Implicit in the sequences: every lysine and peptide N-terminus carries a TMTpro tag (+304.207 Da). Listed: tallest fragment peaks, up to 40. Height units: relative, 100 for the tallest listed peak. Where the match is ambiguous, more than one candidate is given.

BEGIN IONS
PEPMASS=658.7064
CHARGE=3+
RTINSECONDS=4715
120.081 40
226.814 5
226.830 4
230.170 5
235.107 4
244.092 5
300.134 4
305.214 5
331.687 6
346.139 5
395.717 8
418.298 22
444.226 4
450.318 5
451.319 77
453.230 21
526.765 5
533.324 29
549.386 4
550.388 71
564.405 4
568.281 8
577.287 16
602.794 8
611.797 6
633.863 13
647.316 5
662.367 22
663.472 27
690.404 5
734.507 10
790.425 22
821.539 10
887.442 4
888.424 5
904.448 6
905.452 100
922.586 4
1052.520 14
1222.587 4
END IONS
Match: IDEQDFTSALVK (prob. 99%)
Molecular formula: C76[13C]14H146N16[15N]4O28; Share of listed intensity explained: 76%; Cleavages seen: 11 of 11; Species: Bdellovibrio bacteriovorus; Observed mass: 1973.097 Da; Order taken from the database: none
Ions assigned: 120.081: immonium F; 244.092: internal-QD; 305.214: tag ion; 418.298: b1; 451.319: y1; 533.324: b2; 550.388: y2; 662.367: b3; 663.472: y3; 734.507: y4; 790.425: b4; 821.539: y5; 887.442: b5-H2O; 888.424: b5-NH3; 905.452: b5; 922.586: y6; 1052.520: b6; 1222.587: b8-H2O

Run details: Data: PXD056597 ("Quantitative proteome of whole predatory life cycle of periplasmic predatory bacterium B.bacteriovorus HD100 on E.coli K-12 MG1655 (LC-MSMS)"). Sample species: Bdellovibrio bacteriovorus HD100. Experimental condition: strain: HD100 and K-12 MG1655; material: cell pellet; genotype: wild type; medium: Ca/HEPES buffer. Digestion was done with trypsin. MS/MS acquired on Orbitrap Fusion Lumos.